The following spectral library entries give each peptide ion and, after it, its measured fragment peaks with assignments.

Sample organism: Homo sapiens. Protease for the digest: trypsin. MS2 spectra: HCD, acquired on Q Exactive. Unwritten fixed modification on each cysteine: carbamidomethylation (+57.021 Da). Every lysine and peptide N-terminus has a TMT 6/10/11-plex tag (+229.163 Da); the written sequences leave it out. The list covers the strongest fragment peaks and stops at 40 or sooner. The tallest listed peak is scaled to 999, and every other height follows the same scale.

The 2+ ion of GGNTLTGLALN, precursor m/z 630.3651
[100.113, 56],
[102.055, 54],
[110.072, 109],
[120.081, 73],
[133.061, 315] <y1>,
[136.076, 93],
[143.118, 52] <internal GL-28>,
[157.134, 111] <internal LA-28>,
[171.113, 59] <internal GL>,
[175.120, 59],
[185.129, 73] <internal LA>,
[229.119, 56] <y2-17>,
[230.171, 246] <cleaved tag>,
[242.151, 44] <internal GLA>,
[246.145, 107] <y2>,
[248.181, 41],
[266.158, 43],
[280.157, 52],
[336.699, 73],
[376.277, 112],
[378.217, 287],
[387.222, 61],
[392.731, 41],
[406.728, 215],
[458.257, 94] <b3>,
[473.259, 125],
[473.332, 41],
[531.306, 74] <a4>,
[541.294, 67] <b4-18>,
[559.305, 629] <b4>,
[620.325, 90],
[644.394, 81] <a5>,
[672.389, 246] <b5>,
[773.436, 183] <b6>,
[786.434, 57],
[812.448, 108] <b7-18>,
[830.459, 999] <b7>,
[915.548, 111] <a8>,
[943.543, 206] <b8>,
[1014.582, 113] <b9>
ID confidence: 99%

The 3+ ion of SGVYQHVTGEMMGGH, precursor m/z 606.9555
[101.071, 55] <imm(Q)>,
[110.072, 999] <imm(H)>,
[120.081, 36],
[136.076, 154] <imm(Y)>,
[156.077, 325] <y1>,
[175.119, 81],
[195.088, 26] <y2-18>,
[209.140, 38] <internal HV-28>,
[213.099, 87] <y2>,
[221.104, 31],
[230.171, 143] <cleaved tag>,
[237.135, 25] <internal HV>,
[248.181, 33],
[270.120, 139] <y3>,
[288.119, 54] <internal TGE>,
[317.203, 24] <b1>,
[374.224, 58] <b2>,
[376.276, 49],
[401.160, 87] <y4>,
[428.731, 33],
[437.242, 29],
[442.729, 26] <b6-17^2+>,
[445.298, 74] <a3>,
[451.241, 95] <b6^2+>,
[473.293, 261] <b3>,
[500.775, 24] <b7^2+>,
[532.201, 39] <y5>,
[572.284, 23],
[636.357, 220] <b4>,
[644.330, 39] <b10^2+>,
[653.385, 78],
[658.402, 23],
[701.845, 25],
[718.260, 31] <y7>,
[736.420, 80] <a5>,
[764.415, 435] <b5>,
[819.312, 62] <y8>,
[1054.579, 29],
[1056.578, 26],
[1058.530, 22]
ID confidence: 99%